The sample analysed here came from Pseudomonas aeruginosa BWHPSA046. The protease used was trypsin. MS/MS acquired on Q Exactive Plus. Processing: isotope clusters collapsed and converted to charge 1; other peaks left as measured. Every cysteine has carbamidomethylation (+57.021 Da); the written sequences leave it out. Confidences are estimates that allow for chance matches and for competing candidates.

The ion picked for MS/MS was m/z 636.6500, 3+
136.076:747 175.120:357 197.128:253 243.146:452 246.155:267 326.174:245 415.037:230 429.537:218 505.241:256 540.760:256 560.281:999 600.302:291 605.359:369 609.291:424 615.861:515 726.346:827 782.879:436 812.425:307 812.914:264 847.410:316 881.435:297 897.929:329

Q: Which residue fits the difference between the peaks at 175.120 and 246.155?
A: The match is alanine (A): gap 71.035, residue mass 71.037.

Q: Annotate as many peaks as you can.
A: {"726.346": "y13^2", "136.076": "immonium Y", "782.879": "y14^2", "609.291": "y11^2", "175.120": "y1", "897.929": "y16^2", "847.410": "y15^2", "881.435": "y8", "246.155": "y2", "505.241": "y9^2", "540.760": "y10^2", "197.128": "b2-H2O", "326.174": "b3-H2O"}

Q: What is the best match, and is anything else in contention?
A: LTEIYAHAQADHQSPAR
ID confidence: near certain, 99%
Other possibilities: none

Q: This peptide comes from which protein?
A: Amino acid dehydrogenase (ldh, A0A069QG62), residues 311 to 327 (other genes whose proteins hold it: 5).

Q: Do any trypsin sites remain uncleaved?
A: No missed cleavages.

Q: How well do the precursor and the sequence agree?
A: The calculated m/z is 636.6501, so the error is -0.2 ppm.

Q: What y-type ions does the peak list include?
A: y1, y2, y8, y9, y10, y11, y13, y14, y15 and y16.